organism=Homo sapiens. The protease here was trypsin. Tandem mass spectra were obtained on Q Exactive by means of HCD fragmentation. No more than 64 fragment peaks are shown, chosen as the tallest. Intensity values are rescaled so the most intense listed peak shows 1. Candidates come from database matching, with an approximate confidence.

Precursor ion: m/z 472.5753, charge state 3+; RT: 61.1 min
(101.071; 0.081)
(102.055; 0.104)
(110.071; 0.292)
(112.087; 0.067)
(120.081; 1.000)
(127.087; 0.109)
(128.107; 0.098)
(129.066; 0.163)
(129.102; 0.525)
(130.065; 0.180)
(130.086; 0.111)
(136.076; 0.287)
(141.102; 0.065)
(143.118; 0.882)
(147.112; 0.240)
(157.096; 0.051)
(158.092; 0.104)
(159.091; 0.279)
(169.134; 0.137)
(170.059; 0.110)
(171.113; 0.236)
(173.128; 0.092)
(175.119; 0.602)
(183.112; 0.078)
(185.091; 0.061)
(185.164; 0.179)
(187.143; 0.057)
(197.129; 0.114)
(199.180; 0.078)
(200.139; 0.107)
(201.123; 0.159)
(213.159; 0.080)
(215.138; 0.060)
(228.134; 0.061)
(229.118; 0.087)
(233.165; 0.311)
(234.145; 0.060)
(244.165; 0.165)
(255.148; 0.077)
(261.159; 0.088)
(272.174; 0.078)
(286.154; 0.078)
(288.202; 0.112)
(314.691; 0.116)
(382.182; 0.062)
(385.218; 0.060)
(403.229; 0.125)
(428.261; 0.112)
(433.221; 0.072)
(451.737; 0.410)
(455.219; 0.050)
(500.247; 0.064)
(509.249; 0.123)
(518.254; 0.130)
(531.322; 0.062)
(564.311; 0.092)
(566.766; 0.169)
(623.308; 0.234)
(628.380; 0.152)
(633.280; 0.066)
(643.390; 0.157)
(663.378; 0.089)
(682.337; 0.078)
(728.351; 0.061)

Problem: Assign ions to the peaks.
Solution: 112.087 = imm(R-17); 143.118 = a2; 158.092 = y1-17; 171.113 = b2; 175.119 = y1; 385.218 = y3-18; 403.229 = y3; 451.737 = y7(2+); 500.247 = y4-18; 509.249 = y8(2+); 518.254 = y4; 566.766 = y9(2+); 623.308 = y10(2+); 633.280 = y5

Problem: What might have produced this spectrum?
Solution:
  GLLDDLRN[+0.9840]DLDR, probability 99%

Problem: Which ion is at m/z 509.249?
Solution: m/z 509.249 is due to y8(2+), that is, the last 8 residues (DLRNDLDR), charge 2+.

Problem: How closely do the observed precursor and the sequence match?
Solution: The theoretical value, m/z 472.5757, yields a relative error of -0.8 ppm.

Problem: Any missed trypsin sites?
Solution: Yes, 1: after R7.

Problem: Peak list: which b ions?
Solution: b2.